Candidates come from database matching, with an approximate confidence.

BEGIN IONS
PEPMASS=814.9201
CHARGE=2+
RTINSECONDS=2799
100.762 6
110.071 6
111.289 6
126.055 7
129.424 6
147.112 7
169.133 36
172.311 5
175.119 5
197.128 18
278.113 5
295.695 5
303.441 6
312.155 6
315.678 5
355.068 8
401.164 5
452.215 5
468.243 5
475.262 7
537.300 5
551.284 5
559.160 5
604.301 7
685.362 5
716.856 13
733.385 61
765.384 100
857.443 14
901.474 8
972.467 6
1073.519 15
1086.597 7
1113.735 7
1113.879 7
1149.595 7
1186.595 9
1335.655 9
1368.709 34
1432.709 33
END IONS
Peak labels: 169.133 a_2+; 175.119 y_1+; 197.128 b_2+; 452.215 PPGEA internal; 468.243 PGEAL internal; 475.262 y_4+; 551.284 b_6+; 604.301 y_5+; 716.856 y_13++; 733.385 y_14-CH4SO++; 765.384 y_14++; 901.474 y_8-CH4SO+; 1149.595 y_10+; 1335.655 y_12+; 1368.709 y_13-CH4SO+; 1432.709 y_13+
ID: VPPGEALM[Oxidation]TLEAQTR 99%
Molecular formula: C69H117N19O24S
Error: +1.0 ppm
Source protein: Nicotinate-nucleotide pyrophosphorylase [carboxylating] (nadC, P9WJJ7)
Position in protein: 84-98
Protein's organism: Mycobacterium tuberculosis

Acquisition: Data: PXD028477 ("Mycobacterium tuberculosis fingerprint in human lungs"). Species in the dataset: Homo sapiens and Mycobacterium tuberculosis H37Rv. Conditions of this sample: material: exhaled breath condensate; extract: total protein, trypsin digest. Cleavage enzyme: trypsin. The peptides were measured on Q Exactive HF-X.